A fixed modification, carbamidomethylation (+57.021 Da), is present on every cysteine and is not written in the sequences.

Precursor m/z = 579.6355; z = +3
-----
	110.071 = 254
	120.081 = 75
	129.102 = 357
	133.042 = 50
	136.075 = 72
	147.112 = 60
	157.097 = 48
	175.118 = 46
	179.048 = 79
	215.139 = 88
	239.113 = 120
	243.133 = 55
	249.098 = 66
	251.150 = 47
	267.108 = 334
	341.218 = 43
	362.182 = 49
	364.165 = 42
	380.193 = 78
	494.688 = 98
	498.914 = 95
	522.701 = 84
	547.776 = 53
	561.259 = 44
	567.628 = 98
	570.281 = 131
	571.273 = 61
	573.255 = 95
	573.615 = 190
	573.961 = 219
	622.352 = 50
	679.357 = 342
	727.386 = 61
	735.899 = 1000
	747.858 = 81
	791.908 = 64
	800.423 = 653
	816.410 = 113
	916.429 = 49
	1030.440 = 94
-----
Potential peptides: {"HEIGTHYLRGVNNAR": "probable, 90%"}
Elemental formula: C74H117N27O22 | Calculated mass: 1735.8866 Da | Intensity explained: 69% | Bond coverage: 4 of 14 | Neutral mass: 1735.885 Da
Fragment annotation:
* 110.071 = immonium H
* 129.102 = int. GV-CO
* 136.075 = immonium Y
* 157.097 = int. GV
* 175.118 = y1
* 215.139 = int. EI-CO
* 239.113 = a2
* 243.133 = int. EI
* 249.098 = b2-H2O
* 267.108 = b2
* 362.182 = b3-H2O
* 380.193 = b3
* 573.961 = p-NH3(3+)
* 679.357 = y12(2+)
* 727.386 = y13-NH3(2+)
* 735.899 = y13(2+)
* 791.908 = y14-NH3(2+)
* 800.423 = y14(2+)

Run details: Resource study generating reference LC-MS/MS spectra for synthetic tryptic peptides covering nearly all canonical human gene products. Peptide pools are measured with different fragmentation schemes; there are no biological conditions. Experimental condition: run type: standard. Which fragmentation method? HCD. Origin: chemical peptide synthesis.